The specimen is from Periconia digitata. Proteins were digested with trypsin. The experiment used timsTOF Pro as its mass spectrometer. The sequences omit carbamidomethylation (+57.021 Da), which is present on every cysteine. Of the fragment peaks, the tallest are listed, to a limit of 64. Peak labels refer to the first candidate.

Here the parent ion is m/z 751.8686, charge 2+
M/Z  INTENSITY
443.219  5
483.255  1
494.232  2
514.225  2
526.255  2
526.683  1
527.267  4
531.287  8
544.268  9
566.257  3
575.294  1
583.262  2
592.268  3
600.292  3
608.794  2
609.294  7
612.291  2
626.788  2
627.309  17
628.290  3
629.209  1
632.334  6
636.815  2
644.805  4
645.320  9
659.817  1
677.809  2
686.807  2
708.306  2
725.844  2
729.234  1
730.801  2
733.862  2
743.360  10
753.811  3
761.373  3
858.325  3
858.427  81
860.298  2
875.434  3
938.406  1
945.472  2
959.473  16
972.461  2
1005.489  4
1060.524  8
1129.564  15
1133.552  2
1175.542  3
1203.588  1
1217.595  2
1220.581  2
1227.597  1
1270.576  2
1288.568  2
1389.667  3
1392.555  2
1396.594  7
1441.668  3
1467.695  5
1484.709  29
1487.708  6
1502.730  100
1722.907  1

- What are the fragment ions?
  531.29 = y5; 632.33 = y6 +T; 761.37 = y7 +E; 858.43 = y8 +P; 959.47 = y9 +T; 1060.52 = y10 +T; 644.81 = y12++ +NN; 1389.67 = y13 +T; 443.22 = b4; 544.27 = b5 +T; 645.32 = b6 +T; 972.46 = b9 +PET; 1227.60 = b12 +PSA; 686.81 = y13-NH3++; 526.26 = b5-H2O; 627.31 = b6-H2O; 628.29 = b6-NH3; 743.36 = prec-NH3++; 1502.73 = prec

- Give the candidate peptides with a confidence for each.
  LTNNTTPETPSATR (confidence 99%)

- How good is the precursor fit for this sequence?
  Referenced to the computed m/z of 751.8759, the error is -9.7 ppm.